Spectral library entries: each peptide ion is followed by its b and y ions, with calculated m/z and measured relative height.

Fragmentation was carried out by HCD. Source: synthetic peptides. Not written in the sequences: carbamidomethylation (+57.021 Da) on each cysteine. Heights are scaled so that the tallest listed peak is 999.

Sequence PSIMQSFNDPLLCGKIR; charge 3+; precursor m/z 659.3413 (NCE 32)
175.119: 333 "y1"
185.092: 537 "b2"
288.203: 111 "y2"
298.176: 407 "b3"
317.179: 74 "y5++"
373.721: 92 "y6++"
416.298: 37 "y3"
429.217: 166 "b4"
430.263: 55 "y7++"
473.319: 314 "y4"
478.789: 925 "y8++"
536.303: 111 "y9++"
557.275: 240 "b5"
593.324: 166 "y10++"
633.350: 999 "y5"
644.307: 130 "b6"
666.858: 111 "y11++"
710.374: 259 "y12++"
746.434: 888 "y6"
774.404: 166 "y13++"
839.924: 333 "y14++"
844.910: 37 "b15++"
859.518: 222 "y7"
905.419: 74 "b8"
956.571: 980 "y8"
1020.445: 389 "b9"
1071.598: 166 "y9"
1117.498: 55 "b10"
1185.641: 148 "y10"
1230.582: 55 "b11"
1332.709: 74 "y11"
1419.741: 92 "y12"

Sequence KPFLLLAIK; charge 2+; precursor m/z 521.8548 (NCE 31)
147.113: 360 "y1"
226.155: 130 "b2"
260.197: 130 "y2"
331.234: 100 "y3"
373.223: 30 "b3"
392.260: 20 "b7++"
444.318: 110 "y4"
457.807: 490 "y8++"
486.307: 40 "b4"
557.402: 120 "y5"
599.392: 80 "b5"
670.486: 220 "y6"
712.476: 130 "b6"
783.513: 420 "b7"
817.555: 400 "y7"
896.597: 180 "b8"
914.607: 999 "y8"

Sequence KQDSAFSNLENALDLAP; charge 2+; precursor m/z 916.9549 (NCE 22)
116.071: 70 "y1"
187.108: 120 "y2"
300.192: 10 "y3"
372.188: 10 "b3"
415.219: 20 "y4"
459.220: 20 "b4"
530.257: 40 "b5"
599.340: 10 "y6"
617.789: 10 "b11++"
653.307: 100 "b12++"
677.325: 50 "b6"
709.849: 70 "b13++"
764.357: 20 "b7"
767.363: 629 "b14++"
823.905: 500 "b15++"
859.423: 999 "b16++"
878.400: 20 "b8"
991.484: 30 "b9"
1120.527: 50 "b10"
1234.570: 30 "b11"
1418.691: 30 "b13"
1533.718: 30 "b14"
1646.802: 60 "b15"
1717.839: 30 "b16"

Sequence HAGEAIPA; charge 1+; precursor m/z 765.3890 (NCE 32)
187.108: 90 "y2"
209.103: 340 "b2"
266.125: 40 "b3"
395.167: 220 "b4"
466.204: 609 "b5"
579.289: 999 "b6"

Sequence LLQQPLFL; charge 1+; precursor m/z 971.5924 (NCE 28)
227.175: 70 "b2"
279.170: 340 "y2"
355.234: 370 "b3"
483.293: 320 "b4"
489.307: 999 "y4"
617.366: 160 "y5"
693.429: 150 "b6"
840.498: 250 "b7"